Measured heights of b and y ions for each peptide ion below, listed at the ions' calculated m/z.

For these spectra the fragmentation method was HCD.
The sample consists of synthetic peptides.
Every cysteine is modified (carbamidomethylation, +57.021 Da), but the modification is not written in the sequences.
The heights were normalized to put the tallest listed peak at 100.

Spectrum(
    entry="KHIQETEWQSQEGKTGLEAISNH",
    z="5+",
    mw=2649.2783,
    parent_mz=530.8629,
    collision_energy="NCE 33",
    masses=[156.077,235.622,266.161,270.120,271.140,318.677,351.510,357.152,369.201,379.245,433.722,470.236,471.238,507.304,526.762,535.285,541.273,563.796,590.791,628.318,634.307,670.315,698.336,735.863,737.394,840.421,866.437,934.450,941.469,1052.516],
    heights=[100,5,4,9,2,1,2,36,4,6,8,12,4,2,10,6,11,5,5,5,3,3,1,3,3,2,12,1,2,3],
    assignment=["y1","y4 2+","b2","y2","y5 2+","b5 2+","b8 3+","y3","b6 2+","b3","b7 2+","y4","y9 2+","b4","b8 2+","y10 2+","y5","y11 2+","b9 2+","y12 2+","b10 2+","y6","b11 2+","y14 2+","b6","y8","b7","b16 2+","y9","b8"]
)

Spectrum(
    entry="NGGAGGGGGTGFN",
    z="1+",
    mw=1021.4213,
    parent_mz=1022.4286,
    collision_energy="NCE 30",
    masses=[133.061,229.093,300.130,357.152,414.173,438.198,471.195,495.220,528.216,552.241,585.238,609.263,666.284,686.285,723.306,794.343,851.364,890.375,908.386],
    heights=[54,26,26,50,30,43,43,26,28,37,52,78,50,41,100,41,46,74,52],
    assignment=["y1","b3","b4","b5","b6","y4","b7","y5","b8","y6","b9","y7","y8","b10","y9","y10","y11","b12","y12"]
)

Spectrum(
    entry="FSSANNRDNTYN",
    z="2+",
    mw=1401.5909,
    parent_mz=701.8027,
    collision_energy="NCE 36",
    masses=[133.061,235.108,296.124,322.140,777.364,782.343,892.391,896.386,1006.434,1010.429,1081.466,1107.481,1168.498,1255.530],
    heights=[32,81,20,14,14,15,36,22,51,65,54,64,100,58],
    assignment=["y1","b2","y2","b3","b7","y6","b8","y7","b9","y8","y9","b10","y10","y11"]
)

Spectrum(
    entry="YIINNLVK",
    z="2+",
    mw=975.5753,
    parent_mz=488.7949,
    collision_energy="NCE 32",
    masses=[147.113,246.181,277.155,359.265,473.308,587.351,700.435,813.519],
    heights=[21,6,20,2,6,22,100,17],
    assignment=["y1","y2","b2","y3","y4","y5","y6","y7"]
)

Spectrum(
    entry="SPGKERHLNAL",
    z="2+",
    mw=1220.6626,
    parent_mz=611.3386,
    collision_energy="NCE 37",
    masses=[185.092,396.709,453.251,510.273,545.791,567.823,723.426,792.411,852.469,905.495,980.564,1037.585],
    heights=[32,14,15,36,21,51,17,21,54,25,25,100],
    assignment=["b2","b7 2+","b8 2+","b9 2+","b10 2+","y10 2+","y6","b7","y7","b8","y8","y9"]
)

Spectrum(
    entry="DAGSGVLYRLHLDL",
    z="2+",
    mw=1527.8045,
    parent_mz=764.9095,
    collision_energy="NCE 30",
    masses=[187.071,244.093,331.125,360.213,388.146,487.215,497.272,585.307,641.849,671.878,699.362,707.396,766.457,929.520,1032.547,1042.604,1169.606,1198.694],
    heights=[49,38,16,15,29,26,37,89,56,49,100,47,24,50,36,71,31,22],
    assignment=["b2","b3","b4","y3","b5","b6","y4","b11 2+","b12 2+","y12 2+","b13 2+","y13 2+","y6","y7","b10","y8","b11","y10"]
)

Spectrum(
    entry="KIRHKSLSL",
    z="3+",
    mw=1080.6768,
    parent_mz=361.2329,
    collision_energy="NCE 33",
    masses=[110.071,132.102,219.134,268.177,332.224,375.740,398.287,419.250,420.756,432.282,475.798,477.298,535.346,663.441,750.473,840.505],
    heights=[11,100,41,15,19,23,8,13,7,15,21,8,54,14,9,3],
    assignment=["Imm-H","y1","y2","b4 2+","b5 2+","b6 2+","b3","y4","y7 2+","b7 2+","b8 2+","y8 2+","b4","b5","b6","y7"]
)

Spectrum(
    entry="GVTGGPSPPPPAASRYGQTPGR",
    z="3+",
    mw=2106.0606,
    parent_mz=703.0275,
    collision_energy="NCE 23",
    masses=[157.097,258.145,315.166,372.188,556.273,679.352,727.879,776.405,819.921,868.447,896.958,925.469,975.993],
    heights=[5,5,2,18,14,5,18,100,9,70,20,18,5],
    assignment=["b2","b3","b4","b5","b7","y13 2+","y14 2+","y15 2+","y16 2+","y17 2+","y18 2+","y19 2+","y20 2+"]
)

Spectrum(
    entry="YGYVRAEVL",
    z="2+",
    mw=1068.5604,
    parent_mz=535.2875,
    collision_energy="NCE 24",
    masses=[132.102,221.092,231.170,360.213,384.155,420.206,425.245,431.250,469.740,483.224,587.351,639.325,686.420,710.362,839.405,849.483,906.504,938.473],
    heights=[57,38,37,2,22,48,7,2,55,4,28,9,47,5,100,50,70,88],
    assignment=["y1","b2","y2","y3","b3","b7 2+","y7 2+","y4","b8 2+","b4","y5","b5","y6","b6","b7","y7","y8","b8"]
)

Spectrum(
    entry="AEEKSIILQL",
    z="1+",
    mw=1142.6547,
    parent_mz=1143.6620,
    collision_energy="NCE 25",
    masses=[201.087,260.160,330.130,458.225,545.257,658.341,686.445,771.425,814.540,884.509,943.582,1012.567],
    heights=[3,4,5,11,11,51,3,100,6,92,13,78],
    assignment=["b2","y2","b3","b4","b5","b6","y6","b7","y7","b8","y8","b9"]
)